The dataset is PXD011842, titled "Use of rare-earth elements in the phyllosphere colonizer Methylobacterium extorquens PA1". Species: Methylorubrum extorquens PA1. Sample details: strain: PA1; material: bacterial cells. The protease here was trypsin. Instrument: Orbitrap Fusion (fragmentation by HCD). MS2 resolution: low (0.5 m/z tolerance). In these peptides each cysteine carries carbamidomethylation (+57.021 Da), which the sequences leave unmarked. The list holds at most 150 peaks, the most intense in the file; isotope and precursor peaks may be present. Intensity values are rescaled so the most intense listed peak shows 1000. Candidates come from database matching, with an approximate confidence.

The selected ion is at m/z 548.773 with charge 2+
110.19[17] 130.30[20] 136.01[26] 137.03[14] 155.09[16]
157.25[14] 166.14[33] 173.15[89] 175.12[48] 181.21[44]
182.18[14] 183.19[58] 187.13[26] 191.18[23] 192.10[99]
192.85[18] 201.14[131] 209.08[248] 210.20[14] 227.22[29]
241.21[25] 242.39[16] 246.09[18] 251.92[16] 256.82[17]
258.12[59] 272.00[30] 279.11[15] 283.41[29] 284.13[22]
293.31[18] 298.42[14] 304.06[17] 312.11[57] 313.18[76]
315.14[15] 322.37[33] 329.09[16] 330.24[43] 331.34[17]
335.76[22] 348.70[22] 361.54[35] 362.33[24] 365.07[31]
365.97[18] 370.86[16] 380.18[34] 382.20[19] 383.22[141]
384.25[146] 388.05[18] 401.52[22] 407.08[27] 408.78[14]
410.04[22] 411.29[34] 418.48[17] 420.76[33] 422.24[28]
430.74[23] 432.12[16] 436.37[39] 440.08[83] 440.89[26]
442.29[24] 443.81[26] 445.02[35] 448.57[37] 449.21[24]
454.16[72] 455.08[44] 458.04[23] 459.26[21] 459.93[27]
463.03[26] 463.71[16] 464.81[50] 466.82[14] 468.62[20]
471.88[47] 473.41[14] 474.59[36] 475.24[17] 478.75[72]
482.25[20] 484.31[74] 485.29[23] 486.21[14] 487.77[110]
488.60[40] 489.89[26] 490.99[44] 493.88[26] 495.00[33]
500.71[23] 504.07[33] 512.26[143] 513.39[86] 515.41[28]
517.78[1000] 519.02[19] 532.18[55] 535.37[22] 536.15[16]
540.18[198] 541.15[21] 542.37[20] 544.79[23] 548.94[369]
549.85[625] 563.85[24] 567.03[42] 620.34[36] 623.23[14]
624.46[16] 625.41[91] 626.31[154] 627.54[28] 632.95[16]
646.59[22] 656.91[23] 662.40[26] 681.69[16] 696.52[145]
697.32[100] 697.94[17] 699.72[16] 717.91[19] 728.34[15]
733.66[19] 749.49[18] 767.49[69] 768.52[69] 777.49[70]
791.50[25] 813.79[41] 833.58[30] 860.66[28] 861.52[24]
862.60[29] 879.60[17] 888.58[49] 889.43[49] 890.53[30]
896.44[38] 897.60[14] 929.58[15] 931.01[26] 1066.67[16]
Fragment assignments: 173.15 a(2), 175.12 y(1), 183.19 b(2)-H2O, 201.14 b(2), 312.11 b(3)-H2O, 330.24 b(3), 383.22 y(3) or b(4)-H2O, 384.25 y(7)++, 512.26 y(4), 625.41 y(5), 696.52 y(6), 767.49 y(7), 896.44 y(8), 897.60 y(8) M+1
Best candidate: EAEAAIEHAR (prob. 99%)
Mods: none | Formula: C45H73N15O17 | Order not fixed by the main ion series: E1-A2, E7-A9